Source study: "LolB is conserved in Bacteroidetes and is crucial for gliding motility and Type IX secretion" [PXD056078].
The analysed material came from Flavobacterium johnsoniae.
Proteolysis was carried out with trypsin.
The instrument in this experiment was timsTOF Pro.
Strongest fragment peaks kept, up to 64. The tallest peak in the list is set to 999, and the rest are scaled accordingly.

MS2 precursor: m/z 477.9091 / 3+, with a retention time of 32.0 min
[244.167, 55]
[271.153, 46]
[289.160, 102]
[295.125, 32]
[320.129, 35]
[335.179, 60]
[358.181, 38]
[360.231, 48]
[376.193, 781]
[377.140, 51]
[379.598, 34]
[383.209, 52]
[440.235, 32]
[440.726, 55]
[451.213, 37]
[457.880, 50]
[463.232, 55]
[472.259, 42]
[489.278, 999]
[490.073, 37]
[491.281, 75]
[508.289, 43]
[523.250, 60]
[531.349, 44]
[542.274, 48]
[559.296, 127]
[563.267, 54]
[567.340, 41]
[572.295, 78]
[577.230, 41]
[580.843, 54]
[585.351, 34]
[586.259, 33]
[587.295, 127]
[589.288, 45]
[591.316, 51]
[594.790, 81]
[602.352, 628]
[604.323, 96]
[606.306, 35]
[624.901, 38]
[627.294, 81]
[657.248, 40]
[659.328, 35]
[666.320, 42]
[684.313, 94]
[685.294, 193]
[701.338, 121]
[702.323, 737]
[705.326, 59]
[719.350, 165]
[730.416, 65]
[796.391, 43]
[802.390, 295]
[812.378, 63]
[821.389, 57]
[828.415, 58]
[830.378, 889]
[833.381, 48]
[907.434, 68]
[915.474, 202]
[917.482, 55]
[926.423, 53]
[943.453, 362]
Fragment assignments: 289.160 -> y(3), 376.193 -> y(4), 489.278 -> y(5), 602.352 -> y(6), 730.416 -> y(7), 383.209 -> b(3), 587.295 -> b(5), 702.323 -> b(6), 830.378 -> b(7), 943.453 -> b(8), 572.295 -> b(10)++, 271.153 -> y(3)-H2O, 358.181 -> y(4)-H2O, 472.259 -> y(5)-NH3, 828.415 -> y(8)-NH3, 684.313 -> b(6)-H2O, 685.294 -> b(6)-NH3, 812.378 -> b(7)-H2O, 926.423 -> b(8)-NH3, 463.232 -> b(8)-H2O++, 559.296 -> a(5)
Peptide call: RPEGFDQLISGGR 90%
Precursor mass error: -14.8 ppm
Cleavages seen: 7 of 12
Measured neutral mass: 1430.705 Da